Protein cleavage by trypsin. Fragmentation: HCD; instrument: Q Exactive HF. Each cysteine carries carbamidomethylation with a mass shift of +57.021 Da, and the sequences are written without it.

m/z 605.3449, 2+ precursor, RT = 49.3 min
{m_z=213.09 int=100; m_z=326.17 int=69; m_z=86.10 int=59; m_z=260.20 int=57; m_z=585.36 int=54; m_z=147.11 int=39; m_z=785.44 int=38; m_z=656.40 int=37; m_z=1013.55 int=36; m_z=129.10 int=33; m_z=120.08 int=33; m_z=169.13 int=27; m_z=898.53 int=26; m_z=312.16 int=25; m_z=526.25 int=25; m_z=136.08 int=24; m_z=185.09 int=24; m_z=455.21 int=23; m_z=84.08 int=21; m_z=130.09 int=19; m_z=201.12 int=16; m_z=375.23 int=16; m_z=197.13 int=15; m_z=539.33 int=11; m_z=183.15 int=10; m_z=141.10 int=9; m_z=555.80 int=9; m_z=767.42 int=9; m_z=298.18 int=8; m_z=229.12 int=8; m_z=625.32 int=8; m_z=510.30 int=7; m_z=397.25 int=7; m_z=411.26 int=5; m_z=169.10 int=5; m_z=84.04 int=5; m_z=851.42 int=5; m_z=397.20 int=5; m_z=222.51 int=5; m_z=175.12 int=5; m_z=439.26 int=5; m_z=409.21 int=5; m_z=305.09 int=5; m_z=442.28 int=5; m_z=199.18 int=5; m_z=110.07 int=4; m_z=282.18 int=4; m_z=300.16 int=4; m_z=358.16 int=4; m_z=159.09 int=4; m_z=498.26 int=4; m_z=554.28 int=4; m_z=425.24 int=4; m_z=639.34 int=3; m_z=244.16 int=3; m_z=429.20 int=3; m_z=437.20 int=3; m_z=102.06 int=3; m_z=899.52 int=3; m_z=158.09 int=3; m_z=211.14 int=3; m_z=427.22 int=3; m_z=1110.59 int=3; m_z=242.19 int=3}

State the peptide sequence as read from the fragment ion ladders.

With a charge of 2+, the precursor at m/z 605.3449 amounts to 1208.675 Da as a neutral molecule.

In the y series, reading runs from the C-terminus and begins at water plus a proton (19.018):
y1 147.11: +128.09 = K
y2 260.20: +113.09 = L/I
y3 375.23: +115.03 = D
y5 585.36: +210.13 = a gap (could be L/I + P, in either order)
y6 656.40: +71.04 = A
y7 785.44: +129.04 = E
y8 898.53: +113.09 = L/I
y9 1013.55: +115.02 = D
Interval from the last y ion to the full peptide (MH+): 196.13 = a gap (could be P + V, in either order)

b ladder from the N-terminus, baseline proton = 1.007:
b2 197.13: +196.12 = a gap (could be P + V, in either order)
b3 312.16: +115.03 = D
b4 425.24: +113.08 = L/I
b5 554.28: +129.04 = E
b6 625.32: +71.04 = A

Reading, N- to C-terminus: [196.12 Da]DLEA[210.13 Da]DLK (unresolved stretches are given as masses). Leu and Ile weigh the same, so both are written L.

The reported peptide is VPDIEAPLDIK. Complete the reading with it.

196.12 = VP (calculated 196.121)
210.13 = PL (calculated 210.137)
Its calculated mass is 1208.665 Da, and the precursor gives 1208.675.

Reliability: 99%
Fragment matches: imm. E-18 (84.04); imm. K-17 (84.08); imm. L/I (86.10); imm. E (102.06); y1-18 (129.10); y1-17 (130.09); int AP-28 (141.10); y1 (147.11); int AP (169.10); a2 (169.13); int PL-28 (183.15); int PD-28 (185.09); b2 (197.13); int DI-28 (201.12); int PL (211.14); int PD (213.09); int DI (229.12); y2-18 (242.19); y2 (260.20); int APL (282.18); b3 (312.16); int PDI (326.17); int DIE (358.16); y3 (375.23); b4 (425.24); int DIEA (429.20); int PLDI (439.26); int PDIE (455.21); int PDIEA (526.25); b5 (554.28); y10^2 (555.80); y5 (585.36); b6 (625.32); y6 (656.40); y7-18 (767.42); y7 (785.44); y8 (898.53); y9 (1013.55)